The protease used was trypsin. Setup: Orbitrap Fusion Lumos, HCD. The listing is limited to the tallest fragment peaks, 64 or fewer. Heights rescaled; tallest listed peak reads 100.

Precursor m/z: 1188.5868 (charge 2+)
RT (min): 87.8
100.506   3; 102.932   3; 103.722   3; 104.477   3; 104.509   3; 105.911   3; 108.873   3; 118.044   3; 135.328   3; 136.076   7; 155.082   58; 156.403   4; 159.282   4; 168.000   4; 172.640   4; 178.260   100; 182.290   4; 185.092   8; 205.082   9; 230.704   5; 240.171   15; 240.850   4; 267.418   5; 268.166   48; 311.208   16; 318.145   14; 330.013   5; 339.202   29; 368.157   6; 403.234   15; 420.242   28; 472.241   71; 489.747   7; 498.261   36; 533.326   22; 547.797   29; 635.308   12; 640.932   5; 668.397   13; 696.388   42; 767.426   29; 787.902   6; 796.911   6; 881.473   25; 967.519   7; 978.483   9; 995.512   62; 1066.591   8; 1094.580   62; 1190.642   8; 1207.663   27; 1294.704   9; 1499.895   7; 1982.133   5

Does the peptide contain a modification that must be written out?
Yes, it is modified: a TMTpro tag on the N-terminus.

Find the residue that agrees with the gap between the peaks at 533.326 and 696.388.
Spacing 163.062 -> tyrosine (Y), residue mass 163.063.

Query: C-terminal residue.
D (aspartate).

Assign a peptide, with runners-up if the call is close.
[TMTpro]-DLYANNVLSGGTTMYPGIAD 99%

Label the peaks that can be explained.
136.076 (imm. Y), 155.082 (int. PG), 205.082 (y2), 268.166 (int. PGI), 318.145 (int. YPG), 339.202 (int. PGIA), 420.242 (b1), 472.241 (y5), 533.326 (b2), 635.308 (y6), 668.397 (a3), 696.388 (b3), 767.426 (b4), 881.473 (b5), 967.519 (a6), 978.483 (b6-NH3), 995.512 (b6), 1066.591 (a7), 1094.580 (b7), 1190.642 (b8-NH3), 1207.663 (b8), 1294.704 (b9)

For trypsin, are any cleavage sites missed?
No site was missed.